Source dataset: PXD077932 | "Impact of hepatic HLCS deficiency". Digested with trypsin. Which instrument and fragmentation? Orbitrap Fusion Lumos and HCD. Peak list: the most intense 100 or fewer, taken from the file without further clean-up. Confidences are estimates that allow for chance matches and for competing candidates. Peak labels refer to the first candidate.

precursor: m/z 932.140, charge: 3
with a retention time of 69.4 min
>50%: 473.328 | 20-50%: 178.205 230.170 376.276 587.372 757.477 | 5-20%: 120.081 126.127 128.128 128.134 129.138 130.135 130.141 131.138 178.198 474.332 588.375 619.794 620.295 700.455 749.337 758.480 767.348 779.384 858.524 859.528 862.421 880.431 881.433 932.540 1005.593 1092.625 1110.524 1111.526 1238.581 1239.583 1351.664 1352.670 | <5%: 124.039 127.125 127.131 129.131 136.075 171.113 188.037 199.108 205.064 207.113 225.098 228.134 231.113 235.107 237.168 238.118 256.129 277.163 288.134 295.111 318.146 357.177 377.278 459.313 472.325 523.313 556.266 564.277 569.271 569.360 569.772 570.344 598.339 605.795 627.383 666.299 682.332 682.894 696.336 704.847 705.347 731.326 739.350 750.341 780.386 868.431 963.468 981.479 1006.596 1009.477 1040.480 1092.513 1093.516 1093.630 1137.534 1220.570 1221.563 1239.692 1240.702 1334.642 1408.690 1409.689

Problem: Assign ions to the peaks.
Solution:
120.081	Imm-F
126.127	reporter ion
127.125	reporter ion
127.131	reporter ion
128.128	reporter ion
128.134	reporter ion
129.131	reporter ion
129.138	reporter ion
130.135	reporter ion
130.141	reporter ion
131.138	reporter ion
171.113	a2
199.108	b2
205.064	int. GM[+15.9949]
207.113	int. FS-CO
225.098	int. SH
228.134	a3
230.170	whole tag
235.107	int. FS
237.168	y2++
238.118	b3-H2O
256.129	b3
288.134	int. TW
295.111	int. M[+15.9949]F
318.146	int. IGM[+15.9949]
357.177	b4
376.276	y1
377.278	y1 isotope
473.328	y2
474.332	y2 isotope
569.360	y3-H2O
570.344	y3-NH3
587.372	y3
588.375	y3 isotope
619.794	b11++
620.295	b11++ isotope
666.299	int. PGTWSH
696.336	b13-NH3++
700.455	y4
704.847	b13++
705.347	b13++ isotope
739.350	a7
749.337	b7-H2O
750.341	b7-H2O isotope
757.477	y5
758.480	y5 isotope
767.348	b7
858.524	y6
859.528	y6 isotope
862.421	b8-H2O
880.431	b8
881.433	b8 isotope
963.468	b9-H2O
981.479	b9
1005.593	y7
1006.596	y7 isotope
1092.513	b10-H2O
1092.625	y8
1093.516	b10-H2O isotope
1093.630	y8 isotope
1110.524	b10
1111.526	b10 isotope
1220.570	b11-H2O
1238.581	b11
1239.583	b11 isotope
1239.692	y9
1240.702	y9 isotope
1334.642	b12-NH3
1351.664	b12
1352.670	b12 isotope
1408.690	b13
1409.689	b13 isotope

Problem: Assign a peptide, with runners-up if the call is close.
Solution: TPGTWSHITEQIGM[+15.9949]FSFTGLNPK[+229.1629] 99%

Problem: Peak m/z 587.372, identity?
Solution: Peak m/z 587.372 -> y3: the last 3 residues (NPK), charge 1+.

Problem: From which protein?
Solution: Aspartate aminotransferase, cytoplasmic (Got1, P05201), residues 347 to 369.